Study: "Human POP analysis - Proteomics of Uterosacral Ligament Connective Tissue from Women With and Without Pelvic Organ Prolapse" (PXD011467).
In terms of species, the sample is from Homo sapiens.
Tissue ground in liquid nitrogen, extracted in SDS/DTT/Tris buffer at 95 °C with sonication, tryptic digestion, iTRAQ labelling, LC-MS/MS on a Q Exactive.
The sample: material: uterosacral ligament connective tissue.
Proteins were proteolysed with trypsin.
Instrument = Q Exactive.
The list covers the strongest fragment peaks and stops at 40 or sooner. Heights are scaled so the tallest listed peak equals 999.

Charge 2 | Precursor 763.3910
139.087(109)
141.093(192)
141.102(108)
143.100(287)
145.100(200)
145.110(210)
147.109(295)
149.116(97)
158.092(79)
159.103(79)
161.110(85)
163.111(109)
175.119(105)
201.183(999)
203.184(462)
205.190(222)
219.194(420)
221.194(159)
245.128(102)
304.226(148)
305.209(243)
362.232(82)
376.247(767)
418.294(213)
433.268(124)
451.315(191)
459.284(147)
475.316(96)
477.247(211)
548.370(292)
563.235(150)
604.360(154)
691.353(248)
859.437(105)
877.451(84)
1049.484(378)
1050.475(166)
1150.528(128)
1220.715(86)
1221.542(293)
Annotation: 175.119 [y1 +R] | 563.235 [y5] | 1049.484 [y9] | 1150.528 [y10 +T] | 376.247 [b1 +(+304.21)-A] | 158.092 [y1-NH3] | 459.284 [b2-H2O]
Putative peptide: (+304.21)-ATPFIEC(+57.02)NGGR
Chance of being right: 90%
Close rivals: none
Modified residues: an iTRAQ 8-plex tag on the N-terminus and carbamidomethylation on C7; Calculated mass: 1524.7662 Da; Precursor mass error: +0.8 ppm; Explained intensity: 20%; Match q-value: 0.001; Protein: Collagen alpha-2(IV) chain (COL4A2, P08572); Protein positions: 1652-1662; Organism: Homo sapiens; Residues the ladder does not order: P3-E6, C7-G10